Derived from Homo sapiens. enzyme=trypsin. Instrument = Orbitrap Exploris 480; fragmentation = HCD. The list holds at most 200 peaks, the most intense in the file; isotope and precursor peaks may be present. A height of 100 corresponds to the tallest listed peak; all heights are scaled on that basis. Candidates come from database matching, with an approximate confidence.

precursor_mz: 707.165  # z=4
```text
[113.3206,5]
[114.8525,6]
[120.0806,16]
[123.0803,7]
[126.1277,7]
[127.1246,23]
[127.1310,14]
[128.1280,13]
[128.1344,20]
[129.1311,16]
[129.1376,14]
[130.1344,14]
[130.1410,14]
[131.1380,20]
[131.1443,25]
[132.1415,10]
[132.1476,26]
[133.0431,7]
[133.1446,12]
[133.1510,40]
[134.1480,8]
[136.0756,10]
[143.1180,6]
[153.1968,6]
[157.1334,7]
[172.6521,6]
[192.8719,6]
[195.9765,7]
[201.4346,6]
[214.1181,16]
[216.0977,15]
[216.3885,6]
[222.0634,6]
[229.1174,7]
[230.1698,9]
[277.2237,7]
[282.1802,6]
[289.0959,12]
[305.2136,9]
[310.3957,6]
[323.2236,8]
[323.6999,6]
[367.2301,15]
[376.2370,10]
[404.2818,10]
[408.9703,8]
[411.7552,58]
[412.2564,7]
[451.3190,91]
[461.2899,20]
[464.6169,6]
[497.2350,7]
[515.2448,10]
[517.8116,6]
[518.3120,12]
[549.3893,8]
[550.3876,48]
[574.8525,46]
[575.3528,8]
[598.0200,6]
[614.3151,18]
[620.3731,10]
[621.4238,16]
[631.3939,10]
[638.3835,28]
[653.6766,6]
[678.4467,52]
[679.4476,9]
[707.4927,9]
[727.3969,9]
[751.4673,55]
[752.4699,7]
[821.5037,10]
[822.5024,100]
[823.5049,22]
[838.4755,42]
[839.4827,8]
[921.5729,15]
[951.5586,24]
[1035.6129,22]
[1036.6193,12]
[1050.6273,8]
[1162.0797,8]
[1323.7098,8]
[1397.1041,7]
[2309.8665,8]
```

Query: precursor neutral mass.
Evaluating 4 × (m/z − 1.00728) gives 2824.631 Da.

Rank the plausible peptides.
[+304.2071]-VFSLAVNLIAIDSQVLC[+57.0215]GAVK[+304.2071], probability 0.99

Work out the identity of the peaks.
120.0806 imm. F, 126.1277 reporter ion, 127.1246 reporter ion, 127.1310 reporter ion, 128.1280 reporter ion, 128.1344 reporter ion, 129.1311 reporter ion, 129.1376 reporter ion, 130.1344 reporter ion, 130.1410 reporter ion, 131.1380 reporter ion, 131.1443 reporter ion, 132.1415 reporter ion, 132.1476 reporter ion, 133.0431 imm. C(cam), 133.1446 reporter ion, 133.1510 reporter ion, 134.1480 reporter ion, 214.1181 internal-VN, 216.0977 internal-SQ, 229.1174 internal-ID, 289.0959 internal-C[+57.0215]GA, 305.2136 tag ion, 404.2818 b1, 412.2564 internal-NLIA, 451.3190 y1, 550.3876 y2, 620.3731 b3-H2O, 621.4238 y3, 638.3835 b3, 678.4467 y4, 679.4476 y4+i, 751.4673 b4, 752.4699 b4+i, 822.5024 b5, 823.5049 b5+i, 838.4755 y5, 839.4827 y5+i, 921.5729 b6, 951.5586 y6, 1035.6129 b7, 1036.6193 b7+i, 1050.6273 y7

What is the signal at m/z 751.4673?
m/z 751.4673 is b4: the first 4 residues (VFSL), charge 1+.

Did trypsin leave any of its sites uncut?
Missed sites: 0.

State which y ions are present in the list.
y1, y2, y3, y4, y5, y6 and y7.

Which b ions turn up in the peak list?
b1, b3, b4, b5, b6 and b7.